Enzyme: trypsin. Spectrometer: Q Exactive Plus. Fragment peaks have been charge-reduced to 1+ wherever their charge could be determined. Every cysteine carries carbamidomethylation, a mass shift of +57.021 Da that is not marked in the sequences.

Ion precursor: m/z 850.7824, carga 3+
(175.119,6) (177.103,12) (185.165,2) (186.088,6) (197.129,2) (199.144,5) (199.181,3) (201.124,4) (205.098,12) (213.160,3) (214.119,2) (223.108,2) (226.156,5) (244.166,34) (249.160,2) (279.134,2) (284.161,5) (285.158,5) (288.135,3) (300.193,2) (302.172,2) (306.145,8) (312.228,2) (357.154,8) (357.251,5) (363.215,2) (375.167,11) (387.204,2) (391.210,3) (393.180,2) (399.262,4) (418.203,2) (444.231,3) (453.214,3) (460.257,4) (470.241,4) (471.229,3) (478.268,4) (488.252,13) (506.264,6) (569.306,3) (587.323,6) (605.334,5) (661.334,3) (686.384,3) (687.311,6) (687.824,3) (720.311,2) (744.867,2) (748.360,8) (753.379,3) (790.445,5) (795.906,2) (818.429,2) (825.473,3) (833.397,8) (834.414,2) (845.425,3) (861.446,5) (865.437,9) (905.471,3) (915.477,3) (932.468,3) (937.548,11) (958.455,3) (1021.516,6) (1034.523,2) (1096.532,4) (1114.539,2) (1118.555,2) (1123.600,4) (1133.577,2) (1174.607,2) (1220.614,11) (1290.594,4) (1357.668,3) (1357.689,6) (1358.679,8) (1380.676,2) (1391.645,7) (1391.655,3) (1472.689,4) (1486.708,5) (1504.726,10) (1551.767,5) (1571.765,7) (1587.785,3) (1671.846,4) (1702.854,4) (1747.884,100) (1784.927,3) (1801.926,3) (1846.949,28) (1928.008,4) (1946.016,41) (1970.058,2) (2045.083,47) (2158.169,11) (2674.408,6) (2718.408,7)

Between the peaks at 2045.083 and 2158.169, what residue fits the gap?
A difference of 113.086 is observed; it matches leucine or isoleucine (L/I), residue mass 113.084.

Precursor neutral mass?
2549.325 Da, the result of (m/z minus 1.00728) times 3.

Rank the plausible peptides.
GFTSLVVVPVGHHSVEDFNATLPK
Confidence in the match: 0.99
Alternative assignments: none in contention

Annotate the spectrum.
177.10 a2 | 185.17 internal-LV-CO | 186.09 internal-NA | 197.13 internal-VP | 199.14 internal-VV | 201.12 internal-SL | 205.10 b2 | 213.16 internal-LV | 226.16 y2-H2O | 244.17 y2 | 284.16 internal-TSL-H2O | 288.14 b3-H2O | 300.19 internal-SLV | 302.17 internal-TSL | 306.15 b3 | 312.23 internal-LVV | 357.25 y3 | 375.17 b4-H2O | 391.21 internal-PVGH | 393.18 b4 | 399.26 internal-SLVV | 444.23 y8-H2O++ | 453.21 internal-HSVE | 478.27 a5 | 488.25 b5-H2O | 506.26 b5 | 587.32 b6-H2O | 605.33 b6 | 686.38 b7-H2O | 790.45 y7 | 865.44 y16-H2O++ | 905.47 y8 | 915.48 y17-NH3++ | 1034.52 y9 | 1133.58 y10 | 1220.61 y11 | 1357.67 y12 | 1551.77 y14 | 1747.88 y16 | 1846.95 y17 | 1928.01 y18-H2O | 1946.02 y18 | 2045.08 y19 | 2158.17 y20